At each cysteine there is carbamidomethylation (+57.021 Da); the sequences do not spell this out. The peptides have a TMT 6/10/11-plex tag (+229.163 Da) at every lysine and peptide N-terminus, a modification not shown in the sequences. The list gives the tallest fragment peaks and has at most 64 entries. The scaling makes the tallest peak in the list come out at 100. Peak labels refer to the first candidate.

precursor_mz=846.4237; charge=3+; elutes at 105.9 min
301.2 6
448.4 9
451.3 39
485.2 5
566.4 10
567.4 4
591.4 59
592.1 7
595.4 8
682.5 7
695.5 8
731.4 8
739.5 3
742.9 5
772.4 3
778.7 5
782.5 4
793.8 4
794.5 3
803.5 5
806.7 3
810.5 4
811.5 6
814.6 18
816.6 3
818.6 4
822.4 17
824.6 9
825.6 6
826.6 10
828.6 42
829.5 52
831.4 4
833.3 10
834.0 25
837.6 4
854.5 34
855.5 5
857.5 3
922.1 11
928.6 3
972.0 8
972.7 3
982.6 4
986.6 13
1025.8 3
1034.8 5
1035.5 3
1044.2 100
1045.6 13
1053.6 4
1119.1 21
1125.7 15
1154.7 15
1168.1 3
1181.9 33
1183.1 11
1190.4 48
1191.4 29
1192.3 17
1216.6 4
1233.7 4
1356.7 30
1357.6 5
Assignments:
b15++	1044.2
y7++	591.4
y3	451.3
b6	854.5
y7 or b17++	1181.9
b11	1356.7
y17++	1119.1
b16++	1125.7
y16++	1045.6
b14++	986.6
b13++	922.1
y4	566.4
a6	826.6
b2	448.4
y6	824.6
y5	695.5
y15++	972.0
b3	595.4
b4	682.5
b1	301.2
y6 isotope	825.6
y11++	778.7
b11 isotope	1357.6
b6 isotope	855.5
y10++	742.9
b8	1053.6
b7	982.6
b12++	857.5
y14++	928.6
b5	739.5
Suggested sequence: AFFSGDQASTDKEEDYIR [99%]
Mods: only the fixed ones; Elemental formula: C106[13C]8H171N25[15N]2O38; Calculated mass: 2536.2487 Da; Precursor error: +0.2 ppm; Bond coverage: 14 of 17; Species: Homo sapiens; Observed mass: 2536.249 Da; Cleavage: one end was not made by the enzyme; Residues whose order the peaks leave open: S9-D11, I17-R18

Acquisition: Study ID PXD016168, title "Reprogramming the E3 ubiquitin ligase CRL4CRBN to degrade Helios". Sample origin: Homo sapiens. The sample: run type: fraction series; strain: Jurkat; material: cells; health: T-cell acute lymphoblastic leukemia cell line; time: 4 hours; tmt channels: vehicle (DMSO) x3, ALV1 1 µM, ALV2 1 µM; fraction: 21. Digestion was done with trypsin. The measurements used Orbitrap Fusion Lumos as the mass spectrometer and CID for fragmentation. Fragment m/z values are accurate only to about 0.5.